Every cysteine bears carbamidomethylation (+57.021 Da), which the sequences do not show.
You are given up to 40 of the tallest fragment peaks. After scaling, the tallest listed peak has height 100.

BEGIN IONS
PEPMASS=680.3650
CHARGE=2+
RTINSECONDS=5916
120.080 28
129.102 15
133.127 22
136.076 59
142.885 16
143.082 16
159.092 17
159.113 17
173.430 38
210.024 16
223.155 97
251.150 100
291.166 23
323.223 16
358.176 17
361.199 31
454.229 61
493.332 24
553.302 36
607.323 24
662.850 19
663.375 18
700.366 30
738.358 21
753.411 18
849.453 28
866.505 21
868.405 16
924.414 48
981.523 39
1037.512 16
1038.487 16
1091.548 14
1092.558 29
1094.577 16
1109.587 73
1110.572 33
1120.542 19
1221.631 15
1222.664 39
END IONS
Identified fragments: 133.127 is y(1)-H2O+, 223.155 is a(2)+, 251.150 is b(2)+, 323.223 is y(3)+, 361.199 is b(3)-H2O+, 493.332 is y(5)+, 607.323 is b(5)+, 738.358 is b(6)+, 753.411 is y(7)+, 849.453 is y(8)-NH3+, 866.505 is y(8)+, 924.414 is b(8)+, 981.523 is y(9)+, 1037.512 is b(9)+, 1092.558 is y(10)-NH3+, 1109.587 is y(10)+, 1120.542 is b(10)-H2O+, 1222.664 is y(11)+
Best match: HLQDLMEGLTAK[Label:2H(4)]
Certainty: confident, 99%
Precursor error: -0.8 ppm; Intensity explained: 55%; Bond coverage: 9 of 11; Source protein: DNA topoisomerase 1 (TOP1, P11387); Residues: 576-587; Precursor neutral mass: 1358.715 Da

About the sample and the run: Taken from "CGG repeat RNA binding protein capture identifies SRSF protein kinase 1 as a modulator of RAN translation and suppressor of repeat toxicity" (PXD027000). The sample was prepared from Homo sapiens. Conditions of this sample: strain: HEK293T; material: cells; extract: FLAG pull-down of PP7-tagged RNA. The digestion used trypsin. Peptides were fragmented with HCD and the spectra were recorded on Orbitrap Fusion.